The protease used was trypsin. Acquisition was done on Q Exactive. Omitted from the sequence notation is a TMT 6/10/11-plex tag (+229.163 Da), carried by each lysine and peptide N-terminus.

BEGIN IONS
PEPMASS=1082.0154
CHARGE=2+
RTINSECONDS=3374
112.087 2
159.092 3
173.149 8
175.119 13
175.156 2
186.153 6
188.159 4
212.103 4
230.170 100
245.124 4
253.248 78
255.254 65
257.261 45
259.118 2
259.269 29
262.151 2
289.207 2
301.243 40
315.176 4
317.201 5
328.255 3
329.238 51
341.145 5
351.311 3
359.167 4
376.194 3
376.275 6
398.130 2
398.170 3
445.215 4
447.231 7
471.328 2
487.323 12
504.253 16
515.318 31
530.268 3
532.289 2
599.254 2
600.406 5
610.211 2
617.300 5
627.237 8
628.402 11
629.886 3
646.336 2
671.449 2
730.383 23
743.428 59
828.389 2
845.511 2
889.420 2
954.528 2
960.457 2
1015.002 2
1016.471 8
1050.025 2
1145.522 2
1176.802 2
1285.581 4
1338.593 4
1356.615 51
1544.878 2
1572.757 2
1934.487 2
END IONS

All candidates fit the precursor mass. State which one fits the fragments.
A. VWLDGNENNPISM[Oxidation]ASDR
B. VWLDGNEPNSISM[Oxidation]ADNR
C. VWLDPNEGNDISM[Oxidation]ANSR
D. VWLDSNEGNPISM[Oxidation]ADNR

C
The matched b and y ions number 5 for A, 5 for B, 9 for C and 5 for D.

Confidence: 0.90
Explained peaks: 230.170 -> whole tag; 743.428 -> b4; 329.238 -> b1; 1356.615 -> y13-CH4SO; 301.243 -> a1; 515.318 -> b2; 730.383 -> y7-CH4SO; 175.119 -> y1; 487.323 -> a2; 628.402 -> b3; 1016.471 -> y10-CH4SO; 627.237 -> int PNEGND; 447.231 -> y4; 600.406 -> a3; 617.300 -> y6-CH4SO; 341.145 -> int PNE; 359.167 -> y3-NH3; 245.124 -> y2-NH3; 159.092 -> immonium W; 398.170 -> int PNEG; 376.194 -> y3; 530.268 -> y5-CH4SO; 954.528 -> b6; 262.151 -> y2; 1050.025 -> p-CH4SO²⁺; 1145.522 -> y11-CH4SO; 112.087 -> immonium R-NH3